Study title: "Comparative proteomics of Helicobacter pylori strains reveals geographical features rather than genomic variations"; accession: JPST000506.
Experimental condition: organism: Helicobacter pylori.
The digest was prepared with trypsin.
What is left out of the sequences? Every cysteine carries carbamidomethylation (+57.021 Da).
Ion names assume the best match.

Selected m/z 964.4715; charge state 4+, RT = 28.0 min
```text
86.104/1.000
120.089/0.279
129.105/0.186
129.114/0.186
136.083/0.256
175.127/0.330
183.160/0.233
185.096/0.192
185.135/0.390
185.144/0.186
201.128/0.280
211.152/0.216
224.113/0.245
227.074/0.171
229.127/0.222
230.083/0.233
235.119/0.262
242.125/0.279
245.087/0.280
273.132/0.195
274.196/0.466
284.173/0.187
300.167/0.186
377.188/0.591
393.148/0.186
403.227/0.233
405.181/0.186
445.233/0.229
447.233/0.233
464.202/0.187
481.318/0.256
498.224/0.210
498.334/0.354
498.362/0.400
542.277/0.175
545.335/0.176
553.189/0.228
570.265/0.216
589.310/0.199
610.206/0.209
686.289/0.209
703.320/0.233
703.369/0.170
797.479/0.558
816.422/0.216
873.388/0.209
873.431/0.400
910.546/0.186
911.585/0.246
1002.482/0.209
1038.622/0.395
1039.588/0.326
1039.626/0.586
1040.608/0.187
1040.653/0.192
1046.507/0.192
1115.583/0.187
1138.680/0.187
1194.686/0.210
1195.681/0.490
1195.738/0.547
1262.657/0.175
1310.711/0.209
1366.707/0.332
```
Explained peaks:
- y3+ +EVR, 403.23
- y7+, 816.42
- y8+ +G, 873.43
- y9+ +E, 1002.48
- y10+ +L, 1115.58
- y11+ +F, 1262.66
- Imm-R, 129.11
Peptide: EDENTGITSLVVNDYIPSGYKPSLFLEGINGEEVR
P(correct): 60%
Competing matches: other (prob. 40%)
Observed mass: 3853.857 Da